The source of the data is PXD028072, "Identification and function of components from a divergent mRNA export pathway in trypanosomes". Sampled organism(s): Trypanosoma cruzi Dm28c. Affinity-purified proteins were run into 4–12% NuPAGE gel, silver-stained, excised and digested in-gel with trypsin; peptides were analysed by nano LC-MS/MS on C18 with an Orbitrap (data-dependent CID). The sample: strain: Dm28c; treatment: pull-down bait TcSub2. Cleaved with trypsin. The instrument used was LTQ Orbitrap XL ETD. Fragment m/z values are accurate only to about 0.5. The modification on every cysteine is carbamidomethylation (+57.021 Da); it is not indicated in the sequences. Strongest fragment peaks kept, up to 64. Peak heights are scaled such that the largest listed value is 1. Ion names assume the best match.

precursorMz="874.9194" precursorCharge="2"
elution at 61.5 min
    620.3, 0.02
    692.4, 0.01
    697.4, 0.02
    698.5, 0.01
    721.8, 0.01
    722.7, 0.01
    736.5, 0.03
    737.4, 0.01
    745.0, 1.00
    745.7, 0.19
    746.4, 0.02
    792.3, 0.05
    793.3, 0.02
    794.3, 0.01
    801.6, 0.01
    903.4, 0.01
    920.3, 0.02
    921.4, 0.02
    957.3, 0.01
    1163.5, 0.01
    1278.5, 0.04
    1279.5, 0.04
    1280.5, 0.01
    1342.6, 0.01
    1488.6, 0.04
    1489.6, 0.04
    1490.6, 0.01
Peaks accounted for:
620.3: y5
792.3: y7
920.3: y8
1278.5: y11
1488.6: y13
745.0: y13++
793.3: y7 M+1
1279.5: y11 M+1
1489.6: y13 M+1
Leading candidate: FIPIS(fo)GWQGDNMIDK
P(correct): 90%
Other possibilities: none in contention
PTMs: formylation on S5; Elemental formula: C79H117N19O24S; Calculated mass: 1747.8240 Da; Intensity explained: 74%; Cleavages seen: 5 of 14; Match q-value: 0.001; Neutral mass: 1747.824 Da; Residues whose order the peaks leave open: F1-I2, P3-I4, S5-W7, G9-D10, N11-K15